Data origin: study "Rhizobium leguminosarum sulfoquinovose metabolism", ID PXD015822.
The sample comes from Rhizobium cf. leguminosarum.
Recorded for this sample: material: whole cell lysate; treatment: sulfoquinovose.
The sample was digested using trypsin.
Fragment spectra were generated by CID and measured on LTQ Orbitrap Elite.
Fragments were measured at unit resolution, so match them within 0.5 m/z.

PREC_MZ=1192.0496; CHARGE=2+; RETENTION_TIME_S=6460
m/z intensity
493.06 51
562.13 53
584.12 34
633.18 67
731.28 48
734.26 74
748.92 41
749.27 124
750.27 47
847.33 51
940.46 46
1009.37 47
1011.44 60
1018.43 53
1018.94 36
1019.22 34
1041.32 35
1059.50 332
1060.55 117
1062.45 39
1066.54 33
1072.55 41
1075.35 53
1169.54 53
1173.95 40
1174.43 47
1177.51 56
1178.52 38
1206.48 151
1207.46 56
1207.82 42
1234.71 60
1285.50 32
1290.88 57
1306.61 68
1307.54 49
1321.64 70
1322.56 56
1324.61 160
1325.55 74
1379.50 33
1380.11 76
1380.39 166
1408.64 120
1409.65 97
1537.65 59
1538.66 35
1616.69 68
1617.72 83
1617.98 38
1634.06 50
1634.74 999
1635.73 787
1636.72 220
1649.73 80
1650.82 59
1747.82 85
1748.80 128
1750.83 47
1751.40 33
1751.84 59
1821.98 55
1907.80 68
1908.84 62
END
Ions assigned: 562.13 is y5; 633.18 is y6 +A; 734.26 is y7 +T; 847.33 is y8 +L; 1059.50 is y10 +PD; 1206.48 is y11 +F; 1321.64 is y12 +D; 1408.64 is y13 +S; 1537.65 is y14 +E; 1634.74 is y15 +P; 1747.82 is y16 +L; 1907.80 is y17 +C[Carbamidomethyl]; 1018.43 is y18^2+ +Q; 749.27 is b6; 1062.45 is b9 +PES; 1177.51 is b10 +D; 1324.61 is b11 +F; 1649.73 is b14 +PDL; 1750.83 is b15 +T; 1616.69 is y15-18; 731.28 is b6-18; 1306.61 is b11-18; 750.27 is b6 13C; 1060.55 is y10 13C; 1178.52 is b10 13C; 1207.46 is y11 13C; 1322.56 is y12 13C; 1325.55 is b11 13C; 1409.65 is y13 13C; 1538.66 is y14 13C; 1635.73 is y15 13C; 1650.82 is b14 13C; 1908.84 is y17 13C
Peptide: FSLQC[Carbamidomethyl]LPESDFPDLTAGTFTH (prob. 99%)
Molecular formula: C107H155N25O35S | Monoisotopic mass: 2382.0838 Da | Explained intensity: 70% | Backbone bonds with an ion: 13 of 20 | Termini: one end was not made by the enzyme | Residues whose order the peaks leave open: F1-L3, P12-D13, G17-H21